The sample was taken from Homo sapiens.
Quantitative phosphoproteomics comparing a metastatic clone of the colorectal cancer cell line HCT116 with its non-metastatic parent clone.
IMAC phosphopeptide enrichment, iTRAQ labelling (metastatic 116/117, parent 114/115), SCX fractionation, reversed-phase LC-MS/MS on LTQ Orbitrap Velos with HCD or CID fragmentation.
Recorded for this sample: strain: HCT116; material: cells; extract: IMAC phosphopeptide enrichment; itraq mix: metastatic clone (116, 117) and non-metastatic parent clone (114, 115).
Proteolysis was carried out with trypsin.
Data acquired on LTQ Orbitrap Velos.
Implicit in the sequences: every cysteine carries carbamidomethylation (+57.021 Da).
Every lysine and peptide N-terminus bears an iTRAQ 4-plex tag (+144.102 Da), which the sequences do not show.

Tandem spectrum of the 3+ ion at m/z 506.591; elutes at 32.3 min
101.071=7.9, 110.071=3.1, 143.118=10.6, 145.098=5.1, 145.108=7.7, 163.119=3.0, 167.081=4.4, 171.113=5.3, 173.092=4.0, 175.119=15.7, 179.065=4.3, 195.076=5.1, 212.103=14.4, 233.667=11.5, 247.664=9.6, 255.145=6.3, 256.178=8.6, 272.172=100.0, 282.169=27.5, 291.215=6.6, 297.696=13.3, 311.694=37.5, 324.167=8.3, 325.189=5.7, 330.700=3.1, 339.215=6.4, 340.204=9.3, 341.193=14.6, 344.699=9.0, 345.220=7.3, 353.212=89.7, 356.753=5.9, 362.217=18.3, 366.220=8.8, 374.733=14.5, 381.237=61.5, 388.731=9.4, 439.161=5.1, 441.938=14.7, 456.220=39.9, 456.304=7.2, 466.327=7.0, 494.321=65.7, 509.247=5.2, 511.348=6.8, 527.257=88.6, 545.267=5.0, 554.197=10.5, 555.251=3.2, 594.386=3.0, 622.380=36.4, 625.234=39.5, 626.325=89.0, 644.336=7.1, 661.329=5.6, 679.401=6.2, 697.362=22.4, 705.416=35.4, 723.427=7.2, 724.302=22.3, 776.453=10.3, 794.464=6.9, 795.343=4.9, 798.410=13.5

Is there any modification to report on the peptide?
Yes, modified as follows: phosphorylation on S10.

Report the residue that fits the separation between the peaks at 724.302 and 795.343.
For a gap of 71.041, the match is alanine (A), with residue mass 71.037.

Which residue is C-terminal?
R = arginine.

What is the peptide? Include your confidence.
HVLQTAVADS(ph)PR (0.99)

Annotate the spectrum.
101.071 → Imm-Q
110.071 → Imm-H
143.118 → int(AV-CO)
145.098 → int(TA-CO)
145.108 → intact tag
171.113 → int(AV)
173.092 → int(TA)
175.119 → y1
247.664 → b3++
255.145 → y2-NH3
272.172 → y2
282.169 → b1
311.694 → b4++
341.193 → y3-H3PO4
353.212 → b5-H2O++
362.217 → b5++
381.237 → b2
388.731 → b6-H2O++
456.220 → y4-H3PO4
466.327 → a3
494.321 → b3
527.257 → y5-H3PO4
554.197 → y4
594.386 → a4
622.380 → b4
625.234 → y5
626.325 → y6-H3PO4
697.362 → y7-H3PO4
705.416 → b5-H2O
723.427 → b5
724.302 → y6
776.453 → b6-H2O
794.464 → b6
795.343 → y7
798.410 → y8-H3PO4